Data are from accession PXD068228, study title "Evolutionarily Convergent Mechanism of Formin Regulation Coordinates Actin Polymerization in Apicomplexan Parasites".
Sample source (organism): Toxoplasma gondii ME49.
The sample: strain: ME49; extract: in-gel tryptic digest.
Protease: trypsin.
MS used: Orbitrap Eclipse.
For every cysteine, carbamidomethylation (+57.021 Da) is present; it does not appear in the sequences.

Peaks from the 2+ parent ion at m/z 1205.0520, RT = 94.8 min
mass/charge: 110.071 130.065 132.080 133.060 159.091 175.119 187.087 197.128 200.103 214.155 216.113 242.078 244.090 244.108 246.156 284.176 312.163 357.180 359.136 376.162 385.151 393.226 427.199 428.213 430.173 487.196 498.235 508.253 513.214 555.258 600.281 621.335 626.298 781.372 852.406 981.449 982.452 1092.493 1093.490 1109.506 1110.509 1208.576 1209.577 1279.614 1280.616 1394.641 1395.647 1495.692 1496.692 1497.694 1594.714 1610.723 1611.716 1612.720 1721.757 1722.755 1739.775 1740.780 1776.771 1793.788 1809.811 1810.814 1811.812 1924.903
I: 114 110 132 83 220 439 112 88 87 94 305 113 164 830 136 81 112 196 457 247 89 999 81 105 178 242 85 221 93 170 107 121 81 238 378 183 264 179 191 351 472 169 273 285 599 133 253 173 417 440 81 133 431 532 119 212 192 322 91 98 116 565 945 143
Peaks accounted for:
  393.226 y3
  244.108 b2
  1110.509 y9 isotope
  359.136 b3
  175.119 y1
  852.406 y7
  1109.506 y9
  216.113 a2
  1279.614 y11
  487.196 b4
  781.372 y6
  508.253 y4
  159.091 Imm-W
  1722.755 y15-NH3 isotope
  357.180 internal-DQI
  981.449 y8
  430.173 internal-WDQ
  1495.692 y13
  1208.576 y10
  246.156 y2
  1394.641 y12
  1610.723 y14
  621.335 y5
  1721.757 y15-NH3
  1809.811 y16
  600.281 b5
  428.213 internal-DQIA
  200.103 internal-AQ
Suggested sequence: GWDQIAQDTDAVQEACLDFAR
Confidence: 90%
Chemical formula: C102H153N29O37S | Monoisotopic mass: 2408.0703 Da | Precursor mass error: +7.9 ppm | Bond coverage: 18 of 20 | Precursor neutral mass: 2408.089 Da | Order not shown by the fragments: G1-W2, A6-Q7